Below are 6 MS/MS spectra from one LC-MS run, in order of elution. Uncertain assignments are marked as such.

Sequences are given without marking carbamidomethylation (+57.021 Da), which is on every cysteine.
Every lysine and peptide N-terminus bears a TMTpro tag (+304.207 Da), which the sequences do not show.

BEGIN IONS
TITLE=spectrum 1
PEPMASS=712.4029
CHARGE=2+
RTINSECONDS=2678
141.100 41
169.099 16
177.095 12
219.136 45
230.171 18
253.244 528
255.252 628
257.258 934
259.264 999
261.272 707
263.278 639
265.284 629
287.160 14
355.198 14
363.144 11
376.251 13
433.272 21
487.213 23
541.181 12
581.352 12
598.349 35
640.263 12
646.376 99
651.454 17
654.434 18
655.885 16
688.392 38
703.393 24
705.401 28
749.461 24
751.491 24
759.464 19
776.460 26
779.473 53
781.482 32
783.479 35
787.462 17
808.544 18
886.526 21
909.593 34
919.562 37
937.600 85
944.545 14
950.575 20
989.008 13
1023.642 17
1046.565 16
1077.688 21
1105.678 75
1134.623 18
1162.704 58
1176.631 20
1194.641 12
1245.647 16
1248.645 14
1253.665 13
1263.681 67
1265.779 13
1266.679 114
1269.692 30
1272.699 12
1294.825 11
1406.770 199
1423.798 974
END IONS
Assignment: AKEPAGEN
Probability: 80%
Peak assignments:
* 376.251 = b(1)
* 487.213 = y(5)
* 646.376 = b(7)^2
* 703.393 = precursor-H2O^2
* 808.544 = b(2)
* 909.593 = a(3)
* 937.600 = b(3)
* 1077.688 = a(5)
* 1105.678 = b(5)
* 1162.704 = b(6)
* 1423.798 = precursor

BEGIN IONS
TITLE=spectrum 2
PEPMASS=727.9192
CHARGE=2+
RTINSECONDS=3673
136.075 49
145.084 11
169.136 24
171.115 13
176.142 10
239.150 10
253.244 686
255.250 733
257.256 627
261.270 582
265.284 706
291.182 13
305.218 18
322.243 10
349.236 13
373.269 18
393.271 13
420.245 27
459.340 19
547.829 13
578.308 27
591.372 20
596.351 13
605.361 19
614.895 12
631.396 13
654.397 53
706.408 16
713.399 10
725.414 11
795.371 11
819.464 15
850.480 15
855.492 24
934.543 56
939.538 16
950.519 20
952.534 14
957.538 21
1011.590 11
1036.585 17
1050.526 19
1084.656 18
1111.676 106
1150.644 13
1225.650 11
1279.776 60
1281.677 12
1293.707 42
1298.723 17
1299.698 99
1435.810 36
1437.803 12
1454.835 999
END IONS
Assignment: DTGKTPVE
Probability: 60%
Peak assignments:
* 305.218 = cleaved tag
* 420.245 = b(1)
* 547.829 = b(5)-NH3^2
* 578.308 = b(3)
* 596.351 = b(6)-NH3^2
* 654.397 = b(7)^2
* 934.543 = y(6)
* 1111.676 = b(5)
* 1454.835 = precursor

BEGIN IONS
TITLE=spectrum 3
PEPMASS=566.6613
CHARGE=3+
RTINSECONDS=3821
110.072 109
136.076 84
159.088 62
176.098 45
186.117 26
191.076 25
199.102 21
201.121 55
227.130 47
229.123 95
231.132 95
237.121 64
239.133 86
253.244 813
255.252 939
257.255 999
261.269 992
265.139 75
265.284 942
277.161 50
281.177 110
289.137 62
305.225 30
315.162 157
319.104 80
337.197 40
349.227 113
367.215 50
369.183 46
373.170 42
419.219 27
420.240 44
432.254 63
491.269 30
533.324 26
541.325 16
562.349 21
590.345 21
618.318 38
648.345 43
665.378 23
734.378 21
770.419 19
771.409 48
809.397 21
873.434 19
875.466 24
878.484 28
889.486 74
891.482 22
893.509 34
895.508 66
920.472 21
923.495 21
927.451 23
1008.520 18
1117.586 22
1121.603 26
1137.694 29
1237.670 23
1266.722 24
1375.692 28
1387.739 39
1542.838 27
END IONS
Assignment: DIDKGEVSAR
Probability: 75%
Peak assignments:
* 420.240 = b(1)
* 432.254 = y(4)
* 533.324 = b(2)
* 618.318 = y(6)
* 648.345 = b(3)
* 1266.722 = b(6)

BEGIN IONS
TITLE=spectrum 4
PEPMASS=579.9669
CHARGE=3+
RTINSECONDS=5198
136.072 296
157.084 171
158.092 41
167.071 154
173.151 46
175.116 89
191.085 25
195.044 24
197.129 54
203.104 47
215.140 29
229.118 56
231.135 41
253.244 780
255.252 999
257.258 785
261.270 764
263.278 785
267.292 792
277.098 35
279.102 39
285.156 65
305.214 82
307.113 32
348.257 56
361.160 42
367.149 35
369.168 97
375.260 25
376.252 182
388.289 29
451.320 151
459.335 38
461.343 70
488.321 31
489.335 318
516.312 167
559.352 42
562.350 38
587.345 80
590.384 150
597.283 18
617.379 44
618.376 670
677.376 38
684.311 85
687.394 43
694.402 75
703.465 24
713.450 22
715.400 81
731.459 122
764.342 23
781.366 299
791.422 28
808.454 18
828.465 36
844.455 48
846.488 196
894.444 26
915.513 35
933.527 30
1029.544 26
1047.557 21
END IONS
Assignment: PNAQELPSMYQR
Probability: 90%
Monoisotopic mass: 1736.8840 Da; Precursor mass error: -3.0 ppm; Cleavages seen: 8 of 11
Peak assignments:
* 158.092 = y(1)-NH3
* 175.116 = y(1)
* 305.214 = cleaved tag
* 488.321 = a(2)
* 516.312 = b(2)
* 559.352 = a(3)
* 587.345 = b(3)
* 597.283 = y(4)
* 684.311 = y(5)
* 715.400 = b(4)
* 764.342 = y(6)-NH3
* 781.366 = y(6)
* 844.455 = b(5)
* 894.444 = y(7)

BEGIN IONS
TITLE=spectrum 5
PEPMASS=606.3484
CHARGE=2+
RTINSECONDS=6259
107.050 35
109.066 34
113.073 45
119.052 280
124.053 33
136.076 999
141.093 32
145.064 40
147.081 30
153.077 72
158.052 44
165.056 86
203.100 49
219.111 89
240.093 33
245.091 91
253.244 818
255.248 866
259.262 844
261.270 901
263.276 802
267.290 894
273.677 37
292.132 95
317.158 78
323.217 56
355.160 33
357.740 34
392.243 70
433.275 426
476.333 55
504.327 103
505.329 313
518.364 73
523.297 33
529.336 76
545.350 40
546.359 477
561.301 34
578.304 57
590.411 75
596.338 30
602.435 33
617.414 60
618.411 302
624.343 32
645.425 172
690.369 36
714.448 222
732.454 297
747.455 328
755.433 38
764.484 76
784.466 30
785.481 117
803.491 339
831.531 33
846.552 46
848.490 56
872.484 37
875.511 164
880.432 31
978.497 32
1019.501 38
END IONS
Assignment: QIVSAVQY
Probability: 95%
Monoisotopic mass: 1210.6882 Da; Precursor mass error: -4.9 ppm; Cleavages seen: 5 of 7; Cleavage: one end was not made by the enzyme
Peak assignments:
* 136.076 = imm(Y)
* 433.275 = b(1)
* 518.364 = a(2)
* 529.336 = b(2)-NH3
* 546.359 = b(2)
* 645.425 = b(3)
* 714.448 = b(4)-H2O
* 732.454 = b(4)
* 785.481 = b(5)-H2O
* 803.491 = b(5)

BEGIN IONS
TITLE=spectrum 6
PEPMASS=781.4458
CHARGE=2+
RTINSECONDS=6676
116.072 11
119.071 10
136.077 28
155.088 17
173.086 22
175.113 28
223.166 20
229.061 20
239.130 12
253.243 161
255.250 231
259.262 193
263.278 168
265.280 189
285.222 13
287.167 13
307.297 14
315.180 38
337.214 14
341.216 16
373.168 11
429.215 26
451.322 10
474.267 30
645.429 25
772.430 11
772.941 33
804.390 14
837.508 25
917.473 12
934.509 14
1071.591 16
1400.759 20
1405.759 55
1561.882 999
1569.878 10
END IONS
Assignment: NLIINTDELGR
Probability: 65%
Peak assignments:
* 474.267 = y(4)
* 645.429 = b(3)
* 772.430 = precursor-H2O^2
* 772.941 = precursor-NH3^2
* 804.390 = y(7)
* 917.473 = y(8)
* 1071.591 = b(7)-NH3
* 1561.882 = precursor

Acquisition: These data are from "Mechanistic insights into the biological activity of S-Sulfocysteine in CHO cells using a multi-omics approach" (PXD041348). The sample analysed here came from Cricetulus griseus. The study examines how S-sulfocysteine, a cysteine derivative used in feeds, is taken up and metabolized by antibody-producing CHO-K1 GS cells during a fed-batch process. Cells fed cysteine or S-sulfocysteine were sampled over culture days for metabolomics and TMT-based proteomics. These runs are high-pH fractions of one TMT-multiplexed day-10 proteome sample. Conditions of this sample: run type: fraction series; strain: CHO-K1 GS; material: cells; extract: tryptic peptides, high pH reversed-phase fraction; fraction: fraction 2. The protein sample was treated with trypsin for digestion. Acquisition was done on timsTOF Pro.